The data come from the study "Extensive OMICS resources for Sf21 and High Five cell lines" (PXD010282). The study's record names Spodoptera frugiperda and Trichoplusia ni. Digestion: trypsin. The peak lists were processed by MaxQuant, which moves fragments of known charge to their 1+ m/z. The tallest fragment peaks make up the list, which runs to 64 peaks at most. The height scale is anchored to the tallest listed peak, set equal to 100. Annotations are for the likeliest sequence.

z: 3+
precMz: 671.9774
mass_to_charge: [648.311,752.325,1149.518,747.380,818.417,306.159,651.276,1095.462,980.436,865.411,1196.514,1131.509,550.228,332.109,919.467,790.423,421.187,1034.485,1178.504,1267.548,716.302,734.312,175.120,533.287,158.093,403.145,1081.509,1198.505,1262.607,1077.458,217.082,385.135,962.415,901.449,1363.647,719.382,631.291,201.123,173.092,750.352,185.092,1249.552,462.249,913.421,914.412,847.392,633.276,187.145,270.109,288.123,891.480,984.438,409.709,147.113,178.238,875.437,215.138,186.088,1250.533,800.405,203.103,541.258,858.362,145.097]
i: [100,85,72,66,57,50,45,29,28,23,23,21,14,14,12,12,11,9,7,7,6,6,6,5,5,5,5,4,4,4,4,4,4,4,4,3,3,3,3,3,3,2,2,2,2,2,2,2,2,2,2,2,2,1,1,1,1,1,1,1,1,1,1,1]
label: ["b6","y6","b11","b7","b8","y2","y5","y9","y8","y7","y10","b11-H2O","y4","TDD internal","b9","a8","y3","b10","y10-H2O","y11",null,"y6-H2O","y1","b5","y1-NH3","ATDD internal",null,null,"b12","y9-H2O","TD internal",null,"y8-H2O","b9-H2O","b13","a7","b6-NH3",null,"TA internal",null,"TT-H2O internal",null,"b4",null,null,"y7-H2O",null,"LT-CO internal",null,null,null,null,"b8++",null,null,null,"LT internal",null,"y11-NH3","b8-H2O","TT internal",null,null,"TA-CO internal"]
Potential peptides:
* RFGTADVATDDLTTEDMR	99%
Chemical formula: C82H132N24O33S; Cleavages seen: 14 of 17; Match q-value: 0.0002; Source protein: DNA replication licensing factor MCM6 (LOC113495298, A0A7E5VN70)